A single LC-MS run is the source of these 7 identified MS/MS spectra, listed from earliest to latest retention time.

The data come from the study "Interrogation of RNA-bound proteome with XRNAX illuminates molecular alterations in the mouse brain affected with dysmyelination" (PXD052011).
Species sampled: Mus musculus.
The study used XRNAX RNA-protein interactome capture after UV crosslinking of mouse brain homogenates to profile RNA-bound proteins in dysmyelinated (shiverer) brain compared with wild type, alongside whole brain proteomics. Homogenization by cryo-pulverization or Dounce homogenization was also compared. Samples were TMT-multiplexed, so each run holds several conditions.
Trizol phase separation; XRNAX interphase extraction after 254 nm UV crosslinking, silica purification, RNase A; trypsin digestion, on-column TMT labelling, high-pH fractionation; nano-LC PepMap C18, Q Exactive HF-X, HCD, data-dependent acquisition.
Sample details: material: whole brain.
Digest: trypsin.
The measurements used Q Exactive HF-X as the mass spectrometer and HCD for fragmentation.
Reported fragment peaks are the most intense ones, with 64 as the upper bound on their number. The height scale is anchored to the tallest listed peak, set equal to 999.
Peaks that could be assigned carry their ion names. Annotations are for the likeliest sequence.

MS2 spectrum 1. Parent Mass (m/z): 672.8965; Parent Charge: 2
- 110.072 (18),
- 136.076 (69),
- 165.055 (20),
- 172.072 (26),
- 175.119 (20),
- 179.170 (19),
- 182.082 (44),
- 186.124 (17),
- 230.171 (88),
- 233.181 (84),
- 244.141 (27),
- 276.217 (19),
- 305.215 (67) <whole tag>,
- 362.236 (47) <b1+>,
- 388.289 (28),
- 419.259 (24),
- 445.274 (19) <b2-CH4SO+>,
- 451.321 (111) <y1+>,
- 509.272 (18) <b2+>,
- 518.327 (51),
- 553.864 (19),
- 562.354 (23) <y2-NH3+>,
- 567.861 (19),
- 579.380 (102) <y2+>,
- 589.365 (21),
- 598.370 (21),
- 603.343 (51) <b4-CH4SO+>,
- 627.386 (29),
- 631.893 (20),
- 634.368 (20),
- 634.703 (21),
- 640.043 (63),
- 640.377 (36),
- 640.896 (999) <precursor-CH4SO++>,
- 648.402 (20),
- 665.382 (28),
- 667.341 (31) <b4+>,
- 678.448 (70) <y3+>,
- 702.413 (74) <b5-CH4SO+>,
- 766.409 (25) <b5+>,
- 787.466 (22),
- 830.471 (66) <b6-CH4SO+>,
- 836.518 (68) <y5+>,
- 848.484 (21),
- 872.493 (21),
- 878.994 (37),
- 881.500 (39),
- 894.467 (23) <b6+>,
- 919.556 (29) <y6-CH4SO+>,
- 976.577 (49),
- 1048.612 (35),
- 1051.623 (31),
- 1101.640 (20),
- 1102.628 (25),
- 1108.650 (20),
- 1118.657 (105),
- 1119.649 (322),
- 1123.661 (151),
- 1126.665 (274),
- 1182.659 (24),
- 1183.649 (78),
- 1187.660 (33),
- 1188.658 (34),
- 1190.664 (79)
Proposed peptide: (tmtpro)-GM(ox)GTVQK(tmtpro)
Confidence: very likely

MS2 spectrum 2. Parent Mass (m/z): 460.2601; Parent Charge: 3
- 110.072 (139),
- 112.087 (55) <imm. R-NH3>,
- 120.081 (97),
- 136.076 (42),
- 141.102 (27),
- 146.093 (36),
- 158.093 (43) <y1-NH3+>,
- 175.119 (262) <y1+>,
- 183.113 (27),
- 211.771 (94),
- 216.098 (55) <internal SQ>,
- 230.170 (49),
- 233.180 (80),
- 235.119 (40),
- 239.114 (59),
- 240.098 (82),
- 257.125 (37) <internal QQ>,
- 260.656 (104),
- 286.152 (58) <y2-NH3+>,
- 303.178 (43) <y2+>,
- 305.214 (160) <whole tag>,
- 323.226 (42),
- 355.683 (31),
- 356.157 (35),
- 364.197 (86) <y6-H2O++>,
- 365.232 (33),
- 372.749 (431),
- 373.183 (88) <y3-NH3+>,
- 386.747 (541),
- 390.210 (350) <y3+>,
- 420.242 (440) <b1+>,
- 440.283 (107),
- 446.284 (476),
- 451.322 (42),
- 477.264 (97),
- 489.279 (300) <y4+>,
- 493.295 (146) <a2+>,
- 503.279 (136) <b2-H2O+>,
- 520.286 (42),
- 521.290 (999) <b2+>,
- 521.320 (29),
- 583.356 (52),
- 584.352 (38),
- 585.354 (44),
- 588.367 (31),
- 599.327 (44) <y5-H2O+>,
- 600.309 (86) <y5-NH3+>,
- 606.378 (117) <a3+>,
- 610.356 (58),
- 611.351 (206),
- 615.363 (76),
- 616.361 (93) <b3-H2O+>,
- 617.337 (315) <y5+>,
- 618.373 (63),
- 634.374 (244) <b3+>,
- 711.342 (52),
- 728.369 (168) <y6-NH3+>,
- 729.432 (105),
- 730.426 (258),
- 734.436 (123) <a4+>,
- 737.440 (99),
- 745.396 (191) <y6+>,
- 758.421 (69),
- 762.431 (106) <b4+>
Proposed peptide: (tmtpro)-DTIQQVSQR
Confidence: near certain

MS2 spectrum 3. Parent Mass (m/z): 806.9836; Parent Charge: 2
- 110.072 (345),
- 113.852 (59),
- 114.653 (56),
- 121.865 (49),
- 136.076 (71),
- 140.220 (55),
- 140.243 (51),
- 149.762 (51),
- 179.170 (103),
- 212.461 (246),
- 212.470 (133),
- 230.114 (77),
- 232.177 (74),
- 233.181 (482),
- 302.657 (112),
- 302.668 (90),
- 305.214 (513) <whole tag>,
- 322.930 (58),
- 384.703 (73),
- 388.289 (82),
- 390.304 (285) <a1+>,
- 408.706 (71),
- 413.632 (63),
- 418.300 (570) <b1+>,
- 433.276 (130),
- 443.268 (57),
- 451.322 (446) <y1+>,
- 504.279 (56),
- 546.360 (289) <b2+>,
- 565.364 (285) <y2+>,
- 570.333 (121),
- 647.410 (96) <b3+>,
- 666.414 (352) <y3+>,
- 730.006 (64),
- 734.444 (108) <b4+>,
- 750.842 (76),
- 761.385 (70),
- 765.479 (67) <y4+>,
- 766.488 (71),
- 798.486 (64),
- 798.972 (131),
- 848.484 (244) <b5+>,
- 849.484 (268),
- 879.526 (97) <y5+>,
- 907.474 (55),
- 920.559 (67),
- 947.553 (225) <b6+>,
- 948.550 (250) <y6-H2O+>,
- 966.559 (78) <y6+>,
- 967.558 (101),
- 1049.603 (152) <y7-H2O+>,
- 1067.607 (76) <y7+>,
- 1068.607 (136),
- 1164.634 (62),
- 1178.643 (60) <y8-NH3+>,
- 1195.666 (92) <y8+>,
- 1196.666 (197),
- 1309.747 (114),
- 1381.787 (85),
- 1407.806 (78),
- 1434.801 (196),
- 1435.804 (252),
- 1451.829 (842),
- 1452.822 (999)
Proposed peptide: (tmtpro)-IQTSNVTNK(tmtpro)
Confidence: near certain

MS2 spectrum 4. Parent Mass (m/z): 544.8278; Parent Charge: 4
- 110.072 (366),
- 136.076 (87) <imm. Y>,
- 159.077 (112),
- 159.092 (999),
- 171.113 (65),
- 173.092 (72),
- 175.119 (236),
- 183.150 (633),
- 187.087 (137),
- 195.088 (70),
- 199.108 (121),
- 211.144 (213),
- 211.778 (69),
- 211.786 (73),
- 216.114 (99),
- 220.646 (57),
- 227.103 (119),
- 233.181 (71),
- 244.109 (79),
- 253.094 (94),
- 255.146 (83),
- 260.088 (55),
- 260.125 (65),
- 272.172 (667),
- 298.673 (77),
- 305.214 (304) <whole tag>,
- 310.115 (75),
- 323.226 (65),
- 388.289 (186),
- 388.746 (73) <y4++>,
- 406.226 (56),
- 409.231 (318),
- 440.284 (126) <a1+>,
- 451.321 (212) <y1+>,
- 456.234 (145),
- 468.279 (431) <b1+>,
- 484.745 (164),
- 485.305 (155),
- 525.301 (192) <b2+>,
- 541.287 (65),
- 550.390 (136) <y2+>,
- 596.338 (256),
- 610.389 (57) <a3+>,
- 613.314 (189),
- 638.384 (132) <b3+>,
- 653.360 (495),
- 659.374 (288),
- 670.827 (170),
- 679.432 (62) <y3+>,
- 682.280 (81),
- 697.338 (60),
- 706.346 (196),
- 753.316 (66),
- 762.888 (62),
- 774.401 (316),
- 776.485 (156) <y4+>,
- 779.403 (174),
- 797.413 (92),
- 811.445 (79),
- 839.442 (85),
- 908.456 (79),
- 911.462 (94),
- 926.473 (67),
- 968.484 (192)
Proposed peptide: (tmtpro)-YGISNEK(tmtpro)PEVK(tmtpro)
Confidence: near certain

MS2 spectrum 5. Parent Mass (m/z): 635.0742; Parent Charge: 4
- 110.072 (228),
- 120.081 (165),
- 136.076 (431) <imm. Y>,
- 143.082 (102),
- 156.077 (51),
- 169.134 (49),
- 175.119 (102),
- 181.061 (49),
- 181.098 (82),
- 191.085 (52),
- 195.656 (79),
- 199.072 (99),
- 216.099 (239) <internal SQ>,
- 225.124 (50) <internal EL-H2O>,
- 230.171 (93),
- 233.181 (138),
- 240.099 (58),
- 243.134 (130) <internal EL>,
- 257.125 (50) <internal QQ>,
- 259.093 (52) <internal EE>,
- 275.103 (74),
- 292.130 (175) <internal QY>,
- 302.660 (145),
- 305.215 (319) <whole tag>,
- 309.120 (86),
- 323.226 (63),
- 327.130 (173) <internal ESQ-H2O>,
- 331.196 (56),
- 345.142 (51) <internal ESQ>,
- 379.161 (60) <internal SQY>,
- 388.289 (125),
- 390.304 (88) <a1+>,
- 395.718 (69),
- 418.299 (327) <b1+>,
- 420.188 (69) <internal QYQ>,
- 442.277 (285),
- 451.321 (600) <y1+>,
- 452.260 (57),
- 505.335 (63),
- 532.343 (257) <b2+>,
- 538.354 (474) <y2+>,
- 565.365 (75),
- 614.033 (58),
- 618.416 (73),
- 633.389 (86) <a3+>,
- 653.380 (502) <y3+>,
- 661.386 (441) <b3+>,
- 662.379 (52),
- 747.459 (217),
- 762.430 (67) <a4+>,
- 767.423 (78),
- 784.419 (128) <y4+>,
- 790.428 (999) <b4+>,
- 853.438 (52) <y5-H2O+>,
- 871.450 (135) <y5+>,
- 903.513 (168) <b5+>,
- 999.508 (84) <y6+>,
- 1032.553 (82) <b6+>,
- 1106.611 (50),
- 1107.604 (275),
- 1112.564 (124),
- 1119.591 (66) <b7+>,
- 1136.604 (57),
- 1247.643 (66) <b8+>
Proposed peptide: (tmtpro)-INEELESQYQQSMDSK(tmtpro)
Confidence: near certain

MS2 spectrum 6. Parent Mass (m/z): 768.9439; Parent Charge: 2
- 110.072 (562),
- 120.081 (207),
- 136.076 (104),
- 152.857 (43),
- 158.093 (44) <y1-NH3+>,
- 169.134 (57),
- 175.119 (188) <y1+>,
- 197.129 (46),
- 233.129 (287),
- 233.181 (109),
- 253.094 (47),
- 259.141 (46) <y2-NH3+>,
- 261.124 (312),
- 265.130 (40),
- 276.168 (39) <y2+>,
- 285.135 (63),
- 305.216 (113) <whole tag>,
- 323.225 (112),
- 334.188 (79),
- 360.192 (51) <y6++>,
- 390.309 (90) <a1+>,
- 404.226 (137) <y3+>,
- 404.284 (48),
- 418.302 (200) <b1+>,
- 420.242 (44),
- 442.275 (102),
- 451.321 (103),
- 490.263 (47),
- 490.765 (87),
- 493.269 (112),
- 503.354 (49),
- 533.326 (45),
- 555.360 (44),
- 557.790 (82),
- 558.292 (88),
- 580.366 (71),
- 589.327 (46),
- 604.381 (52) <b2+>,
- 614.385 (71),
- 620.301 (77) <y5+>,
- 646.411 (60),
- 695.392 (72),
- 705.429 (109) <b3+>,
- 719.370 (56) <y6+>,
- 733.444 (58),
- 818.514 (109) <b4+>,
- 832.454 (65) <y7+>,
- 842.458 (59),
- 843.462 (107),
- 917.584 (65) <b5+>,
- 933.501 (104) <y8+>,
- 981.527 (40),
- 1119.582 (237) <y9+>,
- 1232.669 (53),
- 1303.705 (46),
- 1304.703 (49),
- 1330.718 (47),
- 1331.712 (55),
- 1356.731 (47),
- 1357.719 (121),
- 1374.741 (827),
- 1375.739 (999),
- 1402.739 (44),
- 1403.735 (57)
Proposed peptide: (tmtpro)-LWTLVSEQTR
Confidence: near certain

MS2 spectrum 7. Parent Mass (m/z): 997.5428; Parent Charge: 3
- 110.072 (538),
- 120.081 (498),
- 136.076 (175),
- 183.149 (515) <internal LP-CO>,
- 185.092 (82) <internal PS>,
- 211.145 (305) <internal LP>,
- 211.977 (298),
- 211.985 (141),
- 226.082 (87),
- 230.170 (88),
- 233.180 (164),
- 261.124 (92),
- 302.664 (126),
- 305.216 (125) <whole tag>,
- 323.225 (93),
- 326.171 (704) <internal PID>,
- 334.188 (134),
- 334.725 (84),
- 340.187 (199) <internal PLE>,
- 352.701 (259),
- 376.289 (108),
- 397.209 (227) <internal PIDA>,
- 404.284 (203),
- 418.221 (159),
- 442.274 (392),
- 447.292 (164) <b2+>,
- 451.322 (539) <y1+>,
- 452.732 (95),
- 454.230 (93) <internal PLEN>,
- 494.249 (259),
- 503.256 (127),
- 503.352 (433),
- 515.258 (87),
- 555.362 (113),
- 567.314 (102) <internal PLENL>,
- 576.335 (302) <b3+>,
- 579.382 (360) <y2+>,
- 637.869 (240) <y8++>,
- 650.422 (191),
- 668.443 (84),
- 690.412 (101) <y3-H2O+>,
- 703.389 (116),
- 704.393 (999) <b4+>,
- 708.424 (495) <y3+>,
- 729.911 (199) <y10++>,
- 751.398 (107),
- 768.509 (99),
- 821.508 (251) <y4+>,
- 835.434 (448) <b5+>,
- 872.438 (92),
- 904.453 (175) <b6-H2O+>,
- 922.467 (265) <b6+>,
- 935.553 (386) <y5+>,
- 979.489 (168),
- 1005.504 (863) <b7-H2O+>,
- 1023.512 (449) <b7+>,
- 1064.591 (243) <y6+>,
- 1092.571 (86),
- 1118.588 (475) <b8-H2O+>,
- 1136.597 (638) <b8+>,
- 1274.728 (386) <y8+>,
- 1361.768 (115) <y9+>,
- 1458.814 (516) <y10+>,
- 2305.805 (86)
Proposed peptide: (tmtpro)-AAEQMSTLPIDAPSPLENLEQK(tmtpro)
Confidence: near certain